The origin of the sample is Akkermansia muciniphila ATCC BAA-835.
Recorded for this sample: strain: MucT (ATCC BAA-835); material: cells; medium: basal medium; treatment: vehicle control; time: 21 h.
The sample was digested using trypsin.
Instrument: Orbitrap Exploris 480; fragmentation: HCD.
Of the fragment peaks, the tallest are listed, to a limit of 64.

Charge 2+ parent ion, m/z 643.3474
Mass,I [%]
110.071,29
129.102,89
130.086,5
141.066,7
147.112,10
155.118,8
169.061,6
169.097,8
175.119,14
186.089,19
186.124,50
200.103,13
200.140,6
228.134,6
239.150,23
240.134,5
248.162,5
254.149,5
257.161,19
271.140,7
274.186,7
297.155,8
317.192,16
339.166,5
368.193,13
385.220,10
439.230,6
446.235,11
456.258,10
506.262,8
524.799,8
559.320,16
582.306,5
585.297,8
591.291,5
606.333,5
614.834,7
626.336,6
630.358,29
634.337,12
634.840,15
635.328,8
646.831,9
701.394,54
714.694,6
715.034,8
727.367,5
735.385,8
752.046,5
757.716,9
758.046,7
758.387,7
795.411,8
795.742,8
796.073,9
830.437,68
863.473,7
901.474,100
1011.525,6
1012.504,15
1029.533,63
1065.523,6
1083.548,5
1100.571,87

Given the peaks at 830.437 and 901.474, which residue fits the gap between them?
They sit 71.037 apart, and that matches alanine (A) (residue mass 71.037).

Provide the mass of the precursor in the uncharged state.
Multiplying (m/z − 1.00728) by 2 gives a neutral mass of 1284.680 Da.

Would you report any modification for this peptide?
No, there is none to report.

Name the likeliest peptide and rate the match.
* GKAQAEAALEAAR (high)

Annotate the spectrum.
175.119 -> y1, 317.192 -> y3, 446.235 -> y4, 559.320 -> y5, 630.358 -> y6, 701.394 -> y7, 830.437 -> y8, 901.474 -> y9, 1029.533 -> y10, 1100.571 -> y11, 614.834 -> y12++, 186.124 -> b2, 257.161 -> b3, 385.220 -> b4, 456.258 -> b5, 585.297 -> b6, 727.367 -> b8, 1011.525 -> y10-H2O, 1012.504 -> y10-NH3, 506.262 -> y10-H2O++, 1083.548 -> y11-NH3, 169.097 -> b2-NH3, 239.150 -> b3-H2O, 240.134 -> b3-NH3, 368.193 -> b4-NH3, 439.230 -> b5-NH3, 634.337 -> p-H2O++, 634.840 -> p-NH3++, 200.103 -> internal-AQ, 200.140 -> internal-KA, 271.140 -> internal-AQA

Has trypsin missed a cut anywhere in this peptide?
Count: 1. Location: after K2.